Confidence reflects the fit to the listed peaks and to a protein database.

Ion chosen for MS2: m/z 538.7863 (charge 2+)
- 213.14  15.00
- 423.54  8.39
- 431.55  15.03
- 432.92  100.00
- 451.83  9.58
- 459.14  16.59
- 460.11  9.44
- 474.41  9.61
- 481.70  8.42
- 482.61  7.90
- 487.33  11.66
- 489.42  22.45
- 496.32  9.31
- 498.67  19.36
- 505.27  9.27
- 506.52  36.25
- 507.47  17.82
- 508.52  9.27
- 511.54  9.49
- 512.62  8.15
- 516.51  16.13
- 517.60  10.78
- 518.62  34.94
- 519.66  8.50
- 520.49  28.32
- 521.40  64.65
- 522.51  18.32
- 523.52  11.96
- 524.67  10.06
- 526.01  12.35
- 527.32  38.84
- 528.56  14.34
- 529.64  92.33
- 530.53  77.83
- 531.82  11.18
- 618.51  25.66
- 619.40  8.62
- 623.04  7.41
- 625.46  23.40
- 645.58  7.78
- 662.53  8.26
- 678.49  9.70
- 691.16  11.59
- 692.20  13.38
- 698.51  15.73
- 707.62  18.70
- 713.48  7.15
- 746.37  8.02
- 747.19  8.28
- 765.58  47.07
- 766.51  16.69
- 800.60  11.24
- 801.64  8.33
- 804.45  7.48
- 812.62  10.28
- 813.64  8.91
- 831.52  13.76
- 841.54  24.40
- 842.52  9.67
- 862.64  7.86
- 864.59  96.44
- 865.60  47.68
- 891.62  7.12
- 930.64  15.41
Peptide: VLVM[Oxidation]GEGEVK [almost certain]
Chemical formula: C46H81N11O16S
Precursor mass error: -0.3 ppm
Observed mass: 1075.558 Da
Stretches of unproven order: G7-E8
Explained peaks:
213.14: b2+
432.92: y8++
489.42: y9++
516.51: b5+
529.64: prec-H2O++
618.51: y6+
619.40: y6+ iso1
645.58: b6+
765.58: y7+
766.51: y7+ iso1
831.52: b8+
864.59: y8+
865.60: y8+ iso1
930.64: b9+

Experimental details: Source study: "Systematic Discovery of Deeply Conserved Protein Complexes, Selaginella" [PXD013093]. The sample originates from Selaginella moellendorffii. The protease used was trypsin. Note that the instrument was Orbitrap Fusion Lumos. Fragment tolerance: 0.5 m/z.